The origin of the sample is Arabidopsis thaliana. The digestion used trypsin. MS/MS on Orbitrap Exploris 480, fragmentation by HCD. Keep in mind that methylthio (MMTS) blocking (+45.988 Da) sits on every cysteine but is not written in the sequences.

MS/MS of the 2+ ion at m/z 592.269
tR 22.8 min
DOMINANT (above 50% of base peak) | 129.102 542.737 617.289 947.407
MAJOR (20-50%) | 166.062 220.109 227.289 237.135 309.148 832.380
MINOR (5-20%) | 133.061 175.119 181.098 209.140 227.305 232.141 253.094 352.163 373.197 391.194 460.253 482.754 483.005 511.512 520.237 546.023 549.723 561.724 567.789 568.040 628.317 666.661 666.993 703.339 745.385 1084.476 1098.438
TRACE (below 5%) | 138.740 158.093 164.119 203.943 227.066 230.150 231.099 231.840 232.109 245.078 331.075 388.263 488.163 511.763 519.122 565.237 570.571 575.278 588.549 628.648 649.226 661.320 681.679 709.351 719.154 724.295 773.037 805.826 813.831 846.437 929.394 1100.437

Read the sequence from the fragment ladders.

Precursor neutral mass is 1182.523 Da (m/z 592.269, charge state 2+).

y series (read from the C-terminus; start 19.018, water plus a proton):
y1 175.119: +156.101 = R
y2 232.141: +57.022 = G
y4 460.253: +228.112 = possibly D + L/I, or E + V, or M + P (order not shown)
y5 575.278: +115.025 = D
y6 703.339: +128.061 = Q
y7 832.380: +129.041 = E
y8 947.407: +115.027 = D
y9 1084.476: +137.069 = H
Subtracting the last y ion from MH+: 99.05 = V

We read the b series from the N-terminus, starting from a proton (1.007):
b2 237.135: +236.128 = possibly H + V (order not shown)
b3 352.163: +115.028 = D
b ion 724.295: +372.132 = a gap, left open

These steps get as far as VHDEQD<gap 228.112>GR, leaving the gaps open.

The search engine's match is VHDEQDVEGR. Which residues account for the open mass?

VE accounts for the 228.112 gap (calc. 228.111).
Whole peptide: calculated 1182.527 Da, measured 1182.523.

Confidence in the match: confident, 99%
Ions assigned:
947.407	y8
542.737	y9++
237.135	b2
832.380	y7
175.119	y1
232.141	y2
209.140	a2
703.339	y6
460.253	y4
253.094	internal HD
352.163	b3
1084.476	y9
724.295	b6
929.394	y8-H2O
158.093	y1-NH3
245.078	internal DE
227.066	internal DE-H2O
575.278	y5
488.163	internal DEQD